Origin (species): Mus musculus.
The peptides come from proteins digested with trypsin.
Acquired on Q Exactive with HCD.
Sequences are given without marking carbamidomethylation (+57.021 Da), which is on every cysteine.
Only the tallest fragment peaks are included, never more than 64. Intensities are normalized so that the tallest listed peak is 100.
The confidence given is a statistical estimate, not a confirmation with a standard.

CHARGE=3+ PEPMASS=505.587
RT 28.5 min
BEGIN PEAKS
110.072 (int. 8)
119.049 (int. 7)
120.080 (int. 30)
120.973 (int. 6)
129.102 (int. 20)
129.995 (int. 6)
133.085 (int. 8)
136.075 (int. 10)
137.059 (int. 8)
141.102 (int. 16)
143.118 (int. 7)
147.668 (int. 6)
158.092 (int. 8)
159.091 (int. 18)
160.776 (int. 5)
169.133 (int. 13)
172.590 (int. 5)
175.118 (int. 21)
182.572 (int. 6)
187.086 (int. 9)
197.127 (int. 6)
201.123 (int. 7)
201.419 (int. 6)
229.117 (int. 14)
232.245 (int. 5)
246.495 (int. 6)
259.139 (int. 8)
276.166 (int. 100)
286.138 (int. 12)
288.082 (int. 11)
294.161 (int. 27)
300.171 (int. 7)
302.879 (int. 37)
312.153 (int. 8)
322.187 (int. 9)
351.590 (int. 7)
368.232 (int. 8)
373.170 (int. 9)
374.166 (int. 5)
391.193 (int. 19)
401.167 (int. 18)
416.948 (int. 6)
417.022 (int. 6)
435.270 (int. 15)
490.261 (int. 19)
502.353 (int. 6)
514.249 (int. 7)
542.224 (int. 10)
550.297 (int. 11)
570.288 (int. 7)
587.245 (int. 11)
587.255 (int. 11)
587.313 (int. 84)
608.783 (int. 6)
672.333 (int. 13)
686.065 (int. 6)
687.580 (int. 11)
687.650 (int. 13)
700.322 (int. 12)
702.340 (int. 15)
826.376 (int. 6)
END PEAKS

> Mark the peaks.
158.09 y1-NH3, 159.09 imm W, 169.13 int. PV-CO, 175.12 y1, 197.13 int. PV, 201.12 int. ID-CO, 229.12 int. ID, 259.14 y2-NH3, 276.17 y2, 286.14 int. DGI, 288.08 int. DDG, 294.16 y5++, 300.17 b2, 312.15 int. DPV, 374.17 y3-NH3, 391.19 y3, 401.17 int. DDGI, 490.26 y4, 570.29 y5-NH3, 587.25 b5, 587.31 y5, 672.33 a6, 700.32 b6, 702.34 y6

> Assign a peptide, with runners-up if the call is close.
LWDDGIIDPVDTR (0.99)

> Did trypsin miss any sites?
It has none.

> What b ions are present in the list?
b2, b5 and b6.